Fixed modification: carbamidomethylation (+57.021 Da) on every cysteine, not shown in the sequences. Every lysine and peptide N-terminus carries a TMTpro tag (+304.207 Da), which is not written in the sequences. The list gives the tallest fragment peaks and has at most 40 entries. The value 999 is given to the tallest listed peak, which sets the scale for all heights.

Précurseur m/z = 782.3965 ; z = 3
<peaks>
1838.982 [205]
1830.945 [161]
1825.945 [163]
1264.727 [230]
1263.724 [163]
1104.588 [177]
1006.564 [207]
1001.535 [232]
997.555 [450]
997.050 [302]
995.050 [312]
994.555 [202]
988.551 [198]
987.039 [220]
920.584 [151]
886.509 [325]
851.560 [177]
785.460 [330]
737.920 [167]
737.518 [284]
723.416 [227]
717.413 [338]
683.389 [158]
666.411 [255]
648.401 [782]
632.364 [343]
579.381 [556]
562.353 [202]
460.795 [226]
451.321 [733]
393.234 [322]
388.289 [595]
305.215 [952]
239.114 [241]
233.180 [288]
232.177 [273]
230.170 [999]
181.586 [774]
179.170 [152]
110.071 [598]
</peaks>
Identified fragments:
y1 451.321
y2 579.381
b1 737.518
b2 851.560
y2-NH3 562.353
y3-H3PO4 648.401
y4-H3PO4 785.460
y4-H3PO4(2+) 393.234
y5-H3PO4 886.509
b3-H3PO4 920.584
b3-NH3 1001.535
b3-H3PO4(2+) 460.795
b6-H3PO4 1263.724
b6-H3PO4(2+) 632.364
H immonium 110.071
whole tag 305.215
b6-H3PO4 iso1 1264.727
Interpretation: KNS[Phospho]IDDTHS[Phospho]QK
Confidence: confident
Mods: phosphorylation on S3 and phosphorylation on S9; Chemical formula: C75[13C]21H162N20[15N]6O36P2; Monoisotopic mass: 2344.1647 Da; Matched intensity: 48%; Bond coverage: 4 of 10; Taxon: Plasmodium falciparum

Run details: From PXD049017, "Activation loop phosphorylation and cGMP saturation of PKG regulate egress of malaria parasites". The sample was taken from Plasmodium falciparum 3D7. Conditions of this sample: strain: 3D7; material: schizonts; treatment: compound 2 for 2 h then washout for 15 min; extract: phosphopeptides (SMOAC TiO2 and Fe-NTA), high pH reversed-phase fraction; tmt mix: PKG-GFP control, pkg T695A and pkg T695E lines (rapamycin treated), 3 biological x 2 technical replicates; fraction: 4. Protease: trypsin. Instrument used: Orbitrap Eclipse. Fragmentation used: HCD.